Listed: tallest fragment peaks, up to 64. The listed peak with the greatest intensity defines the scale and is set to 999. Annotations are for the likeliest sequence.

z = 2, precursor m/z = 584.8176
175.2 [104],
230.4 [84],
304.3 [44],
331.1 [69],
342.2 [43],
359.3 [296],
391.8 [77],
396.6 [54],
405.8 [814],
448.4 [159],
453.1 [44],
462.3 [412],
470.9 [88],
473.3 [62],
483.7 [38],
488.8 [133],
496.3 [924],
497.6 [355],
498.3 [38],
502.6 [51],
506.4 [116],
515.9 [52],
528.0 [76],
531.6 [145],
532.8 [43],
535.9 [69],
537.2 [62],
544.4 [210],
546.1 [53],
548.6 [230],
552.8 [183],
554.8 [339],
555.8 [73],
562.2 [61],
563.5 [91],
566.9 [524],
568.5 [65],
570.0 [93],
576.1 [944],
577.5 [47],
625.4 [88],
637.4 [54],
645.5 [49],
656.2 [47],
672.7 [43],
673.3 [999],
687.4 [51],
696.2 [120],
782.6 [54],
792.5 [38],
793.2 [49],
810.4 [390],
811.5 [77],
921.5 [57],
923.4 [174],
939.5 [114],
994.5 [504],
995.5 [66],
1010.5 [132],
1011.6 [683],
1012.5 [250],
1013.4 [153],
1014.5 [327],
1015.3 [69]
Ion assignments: {"175.2": "y1", "496.3": "y4", "625.4": "y5", "810.4": "y7", "473.3": "b2", "544.4": "b3", "673.3": "b4", "923.4": "b6", "462.3": "b6(2+)", "994.5": "b7", "342.2": "y3-NH3", "359.3": "y3 or b1", "405.8": "y7(2+) or b5(2+)", "576.1": "parent-H2O(2+)", "811.5": "y7 M+1", "995.5": "b7 M+1"}
Proposed peptide: (+229.16)-ENAEHLAR - 99%
Modified residues: a TMT 6/10/11-plex tag on the N-terminus | Theoretical neutral mass: 1167.6199 Da | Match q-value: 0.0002 | Protein's organism: Paratrimastix pyriformis | Neutral mass: 1167.621 Da

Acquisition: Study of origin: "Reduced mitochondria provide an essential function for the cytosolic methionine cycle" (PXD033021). In terms of species, the sample is from Paratrimastix pyriformis. The proteins had been digested by trypsin. How were the spectra acquired? On Orbitrap Fusion, using CID. Fragment masses are of low resolution, good to about 0.5 m/z.